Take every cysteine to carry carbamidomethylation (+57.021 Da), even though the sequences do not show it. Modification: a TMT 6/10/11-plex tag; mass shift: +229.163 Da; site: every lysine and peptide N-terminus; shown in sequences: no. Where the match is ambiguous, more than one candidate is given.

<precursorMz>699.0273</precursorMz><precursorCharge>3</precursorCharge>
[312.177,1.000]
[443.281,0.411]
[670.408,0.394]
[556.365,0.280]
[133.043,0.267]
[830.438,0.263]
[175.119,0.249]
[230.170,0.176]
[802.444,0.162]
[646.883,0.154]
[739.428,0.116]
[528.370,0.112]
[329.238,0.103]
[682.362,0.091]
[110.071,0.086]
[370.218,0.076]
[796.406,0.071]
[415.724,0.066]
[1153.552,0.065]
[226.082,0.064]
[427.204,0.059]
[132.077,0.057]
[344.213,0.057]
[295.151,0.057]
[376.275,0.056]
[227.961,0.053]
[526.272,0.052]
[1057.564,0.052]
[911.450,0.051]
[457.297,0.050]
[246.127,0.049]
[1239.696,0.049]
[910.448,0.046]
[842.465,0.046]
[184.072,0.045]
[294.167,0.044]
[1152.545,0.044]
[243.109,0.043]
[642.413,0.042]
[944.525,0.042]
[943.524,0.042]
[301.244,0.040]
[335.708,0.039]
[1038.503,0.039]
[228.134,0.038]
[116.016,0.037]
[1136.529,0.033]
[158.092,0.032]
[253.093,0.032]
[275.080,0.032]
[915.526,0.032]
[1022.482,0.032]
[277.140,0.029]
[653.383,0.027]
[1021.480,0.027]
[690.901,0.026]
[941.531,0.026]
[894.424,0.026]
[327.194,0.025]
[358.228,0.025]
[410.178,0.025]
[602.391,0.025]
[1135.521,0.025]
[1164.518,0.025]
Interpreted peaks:
110.071 → immonium H
133.043 → immonium C(cam)
158.092 → y1-NH3
175.119 → y1
228.134 → internal NI
230.170 → whole tag
243.109 → internal NQ
253.093 → internal DH
275.080 → internal NC
294.167 → y2-H2O
295.151 → y2-NH3
301.244 → a1
312.177 → y2
329.238 → b1
410.178 → y3-NH3
427.204 → y3
443.281 → b2
526.272 → y4
528.370 → a3
556.365 → b3
642.413 → a4
653.383 → b4-NH3
670.408 → b4
682.362 → y6
796.406 → y7
802.444 → a5
830.438 → b5
910.448 → y8
911.450 → y8 isotope
915.526 → a6
943.524 → b6
944.525 → b6 isotope
1021.480 → y9-NH3
1022.482 → y9-NH3 isotope
1038.503 → y9
1057.564 → b7
1135.521 → y10-NH3
1136.529 → y10-NH3 isotope
1152.545 → y10
Peptide call: VNINCINQNNGVVDHR, firm
Mods: only the fixed ones
Molecular formula: C83[13C]4H144N29[15N]O28S
Cleavages seen: 14 of 15
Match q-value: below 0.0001
Protein match: GEO06356p1 (Uev1A, Q9VRL1)
Protein positions: 88-103
Stretches of unproven order: G11-V12

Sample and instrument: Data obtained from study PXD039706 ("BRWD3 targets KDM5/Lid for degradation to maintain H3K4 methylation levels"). The biological source of the sample is Drosophila melanogaster. Conditions of this sample: material: embryos; time: 18-24 h after egg laying; extract: anti-HA immunoprecipitation; mixed conditions: BRWD3-HA IP and Oregon-R control IP, 3 replicates each. Enzymatic digestion was performed using trypsin. MS instrument: Orbitrap Fusion | fragmentation: HCD.